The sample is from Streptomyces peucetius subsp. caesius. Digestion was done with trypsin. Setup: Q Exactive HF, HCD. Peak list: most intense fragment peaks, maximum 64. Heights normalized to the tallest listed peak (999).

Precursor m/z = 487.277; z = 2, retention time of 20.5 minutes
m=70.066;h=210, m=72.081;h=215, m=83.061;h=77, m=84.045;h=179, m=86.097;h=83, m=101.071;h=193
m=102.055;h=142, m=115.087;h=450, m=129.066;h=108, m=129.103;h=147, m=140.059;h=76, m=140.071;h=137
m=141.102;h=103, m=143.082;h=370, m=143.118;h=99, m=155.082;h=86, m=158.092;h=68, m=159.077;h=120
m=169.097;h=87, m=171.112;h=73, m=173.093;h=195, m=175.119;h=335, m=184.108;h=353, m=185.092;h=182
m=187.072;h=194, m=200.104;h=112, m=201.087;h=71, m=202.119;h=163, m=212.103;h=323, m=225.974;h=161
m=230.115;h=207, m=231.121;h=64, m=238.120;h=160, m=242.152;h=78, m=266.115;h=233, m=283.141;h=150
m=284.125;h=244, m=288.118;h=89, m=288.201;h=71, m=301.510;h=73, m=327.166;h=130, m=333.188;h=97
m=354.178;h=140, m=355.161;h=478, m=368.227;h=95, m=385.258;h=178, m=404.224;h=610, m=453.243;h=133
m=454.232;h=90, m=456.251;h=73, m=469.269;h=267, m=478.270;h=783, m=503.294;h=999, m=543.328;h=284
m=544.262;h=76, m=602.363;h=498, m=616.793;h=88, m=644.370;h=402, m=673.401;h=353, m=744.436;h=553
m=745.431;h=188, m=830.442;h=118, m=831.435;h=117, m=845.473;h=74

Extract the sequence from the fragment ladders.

The precursor at m/z 487.277, charge 2+, has a neutral mass of 972.539 Da.

y series, reading in from the C-terminus, initial value water plus a proton (19.018):
y1 175.119: +156.101 = R
y3 333.188: +158.069 = maybe A + S, or G + T; order not shown
y4 404.224: +71.036 = A
y5 503.294: +99.070 = V
y6 602.363: +99.069 = V
y7 673.401: +71.038 = A
y8 744.436: +71.035 = A
Going from the last y ion to the whole peptide (MH+): 229.11 = maybe Q + T; order not shown

Partial sequence: {229.11}AAVVA{158.069}R.

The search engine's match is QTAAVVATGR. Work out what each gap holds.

229.11: QT, 229.106 by calculation
158.069: TG, 158.069 by calculation
The peptide's calculated mass is 972.535 Da.

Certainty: high, 99%
Labelled peaks: 503.29 (y5), 478.27 (parent-H2O^2), 404.22 (y4), 744.44 (y8), 602.36 (y6), 355.16 (b4-NH3), 115.09 (int. AA-CO), 143.08 (int. AA), 673.40 (y7), 175.12 (y1), 212.10 (b2-H2O), 284.13 (b3-NH3), 72.08 (imm. V), 230.12 (b2), 173.09 (int. TA), 101.07 (a1), 84.05 (imm. Q-NH3), 202.12 (a2), 283.14 (b3-H2O), 354.18 (b4-H2O), 453.24 (b5-H2O), 159.08 (int. TG), 143.12 (int. AV-CO), 333.19 (y3), 454.23 (b5-NH3), 155.08 (int. TA-H2O), 242.15 (int. AAV), 171.11 (int. AV), 158.09 (y1-NH3)